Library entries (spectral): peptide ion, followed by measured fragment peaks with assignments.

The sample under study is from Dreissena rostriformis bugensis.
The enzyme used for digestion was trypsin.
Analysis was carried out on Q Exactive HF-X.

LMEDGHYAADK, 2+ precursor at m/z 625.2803
101.071 9
102.055 10 imm E
104.053 12 imm M
110.072 48 imm H
120.081 11
129.102 75 y1-H2O
130.086 23 y1-NH3
133.042 11
136.075 32 imm Y
147.076 13
147.113 39 y1
169.133 100
175.072 10
175.119 50
214.656 10
217.083 9
217.137 89 a2
223.108 14
223.156 11
226.118 12
228.134 12
235.108 18
237.123 31
244.129 9 y2-H2O
245.132 20 b2
249.098 10
251.149 9
262.142 13 y2
263.102 13
266.121 9
274.188 27
404.214 15 y4
410.505 12
494.213 18 y9-H2O 2+
535.769 9
567.282 27 y5
568.736 21 y10 2+
569.245 11
574.225 9
602.221 10
616.808 11
617.296 27
635.825 17
655.269 11
673.263 9
679.345 13
736.873 9
744.292 9
761.365 26 y7
779.878 12
876.381 33 y8
886.406 10
890.423 12
902.428 11
958.496 11
977.401 12
985.384 14
987.413 21 y9-H2O
989.484 11
1001.498 15
1005.431 45 y9
1022.495 13
1136.454 12 y10
1137.473 9
Match probability: 99%

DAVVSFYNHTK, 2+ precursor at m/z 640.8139
101.071 4
102.055 4
110.071 18 imm H
120.081 8 imm F
129.102 23 y1-H2O
130.086 6 y1-NH3
136.075 10 imm Y
143.117 3 int AV-CO
147.113 9 y1
157.133 3
159.076 18 a2
171.076 4
171.113 5 int AV
171.149 11 int VV-CO
175.119 9
187.071 56 b2
187.108 4 int VS
199.144 4 int VV
207.112 4
226.118 4
239.114 6 int HT
241.117 8
243.108 3
248.159 5 y2
252.108 4 int NH
258.145 9 a3
286.139 48 b3
367.208 7 y3-H2O
385.218 14 y3
398.238 6
445.238 4
482.235 3 y4-NH3
499.268 7
499.321 6
510.298 4
526.343 4
527.329 28
595.389 3
612.418 100
621.281 6
627.287 3
636.344 5
649.265 6
662.324 11 y5
663.313 3
678.311 3
748.331 3
750.318 6
756.418 3
791.388 5 y6-H2O
809.393 11 y6
824.402 6
852.411 4
861.380 6
869.315 4
878.416 9
879.404 11
896.424 39
911.443 9
977.478 5 y8-H2O
978.477 9 y8-NH3
979.454 3
995.491 22 y8
1095.535 4
Match probability: 99%

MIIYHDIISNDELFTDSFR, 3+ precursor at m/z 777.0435
102.055 10 imm E
104.053 8 imm M
110.071 12 imm H
120.081 37 imm F
129.102 15
136.076 16 imm Y
158.092 6 y1-NH3
159.092 7
169.134 7
172.115 10
175.120 18 y1
186.087 6
197.130 8
201.123 9 int IS
202.082 10 int SN
210.025 5
217.082 6 int TD
217.137 48 a2
221.128 6 int FT-CO
229.119 5 int DI
233.164 7 int LF-CO
243.134 6 int EL
245.076 10 int DE
245.130 18 b2
249.124 5 int FT
253.093 7 int HD
261.160 5 int LF
301.127 6 int YH
301.565 8
317.110 15 int SND
358.217 7 b3
387.185 6 b6 2+
409.219 36 y3
410.317 8
416.158 9 int YHD
524.246 21 y4
529.238 12 int IYHD
625.294 57 y5
642.322 16
658.328 9 b5
702.378 5
754.355 8 y6-H2O
755.391 14
772.360 100 y6
795.358 7
858.442 10
859.465 6
862.377 5
870.406 5
885.445 44 y7
886.447 53 b7
898.486 9
899.502 7
969.458 8
996.479 7 y8-H2O
999.534 23 b8
1014.478 11 y8
1129.520 8 y9
1130.540 6
1315.635 8 b11
1330.564 6
1332.567 5
1444.661 10 b12
1445.684 8
Match probability: 99%